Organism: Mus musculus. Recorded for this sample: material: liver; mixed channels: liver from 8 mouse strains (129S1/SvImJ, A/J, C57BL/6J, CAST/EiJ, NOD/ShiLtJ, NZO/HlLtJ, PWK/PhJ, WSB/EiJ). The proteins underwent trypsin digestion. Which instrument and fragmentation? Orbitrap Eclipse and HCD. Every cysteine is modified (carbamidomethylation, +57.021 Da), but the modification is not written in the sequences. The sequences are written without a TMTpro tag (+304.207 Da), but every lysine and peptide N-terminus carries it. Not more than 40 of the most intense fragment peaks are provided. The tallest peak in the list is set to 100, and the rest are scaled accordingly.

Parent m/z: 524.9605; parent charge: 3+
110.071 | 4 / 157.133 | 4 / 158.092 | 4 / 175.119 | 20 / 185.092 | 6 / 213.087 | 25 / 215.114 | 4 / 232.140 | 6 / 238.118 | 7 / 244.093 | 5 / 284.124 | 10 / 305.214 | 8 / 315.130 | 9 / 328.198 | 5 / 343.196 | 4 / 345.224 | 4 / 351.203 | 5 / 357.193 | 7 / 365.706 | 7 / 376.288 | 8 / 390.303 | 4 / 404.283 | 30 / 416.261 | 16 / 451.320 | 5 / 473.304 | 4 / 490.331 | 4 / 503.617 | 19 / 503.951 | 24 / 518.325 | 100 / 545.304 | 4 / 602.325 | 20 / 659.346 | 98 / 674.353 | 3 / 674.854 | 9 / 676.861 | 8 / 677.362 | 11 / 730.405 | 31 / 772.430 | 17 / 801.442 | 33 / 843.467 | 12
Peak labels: 175.12 [y1], 232.14 [y2], 345.22 [y3], 416.26 [y4], 545.30 [y5], 602.33 [y6], 659.35 [y7], 772.43 [y8], 843.47 [y9], 404.28 [b1], 518.33 [b2], 730.41 [b4], 801.44 [b5], 158.09 [y1-NH3], 215.11 [y2-NH3], 328.20 [y3-NH3], 376.29 [a1], 490.33 [a2], 185.09 [int PD-CO], 213.09 [int PD], 244.09 [int GGE], 284.12 [int PDA], 315.13 [int GGEA], 305.21 [intact tag]
Candidate: VNPDAIGGEALGR, 99%
Modifications: only the fixed ones; Elemental formula: C61[13C]7H114N18[15N]2O22; Monoisotopic mass: 1571.8592 Da; Error: +0.3 ppm; Source protein: Beta-globin (Hbbt2, D0U293); Species: Mus musculus; Precursor neutral mass: 1571.860 Da